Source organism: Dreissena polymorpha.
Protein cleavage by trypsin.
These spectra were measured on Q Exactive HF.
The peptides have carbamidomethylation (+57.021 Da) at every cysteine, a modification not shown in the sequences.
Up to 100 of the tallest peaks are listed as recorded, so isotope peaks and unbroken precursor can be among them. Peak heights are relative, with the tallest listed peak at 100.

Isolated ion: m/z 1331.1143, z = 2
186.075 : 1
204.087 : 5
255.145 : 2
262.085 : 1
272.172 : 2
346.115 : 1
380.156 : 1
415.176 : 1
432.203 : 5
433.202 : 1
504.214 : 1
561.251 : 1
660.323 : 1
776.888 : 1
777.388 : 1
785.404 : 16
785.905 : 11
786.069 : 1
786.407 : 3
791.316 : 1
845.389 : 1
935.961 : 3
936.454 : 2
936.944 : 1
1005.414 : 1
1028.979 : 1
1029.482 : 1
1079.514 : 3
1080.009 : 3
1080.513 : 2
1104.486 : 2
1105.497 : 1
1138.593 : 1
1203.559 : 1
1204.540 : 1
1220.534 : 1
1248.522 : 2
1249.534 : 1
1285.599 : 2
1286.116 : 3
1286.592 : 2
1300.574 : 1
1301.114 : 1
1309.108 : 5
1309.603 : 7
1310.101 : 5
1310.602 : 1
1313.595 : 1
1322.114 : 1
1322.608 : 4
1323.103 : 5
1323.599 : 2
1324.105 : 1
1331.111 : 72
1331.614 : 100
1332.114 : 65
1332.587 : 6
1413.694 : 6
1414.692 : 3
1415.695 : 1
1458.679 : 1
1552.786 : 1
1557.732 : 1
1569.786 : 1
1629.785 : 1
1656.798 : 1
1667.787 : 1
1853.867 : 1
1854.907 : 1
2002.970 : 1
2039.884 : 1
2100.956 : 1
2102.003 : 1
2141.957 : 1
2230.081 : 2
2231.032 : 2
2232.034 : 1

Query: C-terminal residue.
R (arginine).

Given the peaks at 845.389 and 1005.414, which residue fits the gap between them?
The two peaks differ by 160.025; this matches cysteine (C) with carbamidomethylation, residue mass 160.031.

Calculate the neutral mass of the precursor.
It comes to 2660.214 Da, via (m/z − 1.00728) × 2.

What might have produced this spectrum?
1. TCLETGEWDRPIVVCNAVECPR, 0.99

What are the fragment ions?
  255.15 y2-NH3
  262.09 b2
  272.17 y2
  346.12 internal CNA
  415.18 y3-NH3
  432.20 y3
  433.20 y3 13C
  504.21 b4
  561.25 y4
  660.32 y5
  776.89 y13-NH3++
  777.39 y13-NH3++ 13C
  785.40 y13++
  785.91 y13++ 13C
  786.41 y13++ 13C2
  791.32 b7
  845.39 y7
  935.96 y15++
  1005.41 y8
  1028.98 y17++
  1029.48 y17++ 13C
  1079.51 y18++
  1080.01 y18++ 13C
  1080.51 y18++ 13C2
  1104.49 y9
  1105.50 y9 13C
  1203.56 y10
  1220.53 a10
  1248.52 b10
  1249.53 b10 13C
  1322.11 parent-H2O++
  1322.61 parent-NH3++
  1323.10 parent-NH3++ 13C
  1323.60 parent-NH3++ 13C2
  1324.11 parent-NH3++ 13C3
  1331.11 parent++
  1331.61 parent++ 13C
  1332.11 parent++ 13C2
  1413.69 y12
  1414.69 y12 13C
  1415.70 y12 13C2
  1458.68 b12
  1552.79 y13-NH3
  1557.73 b13
  1569.79 y13
  1656.80 b14
  1667.79 y14-NH3
  1853.87 y15-NH3
  2100.96 b18

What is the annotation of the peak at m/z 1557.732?
The identity of the m/z 1557.732 peak is b13: the first 13 residues (TCLETGEWDRPIV), charge 1+.

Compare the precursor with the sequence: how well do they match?
Theory gives m/z 1331.1145; the error is then -0.2 ppm.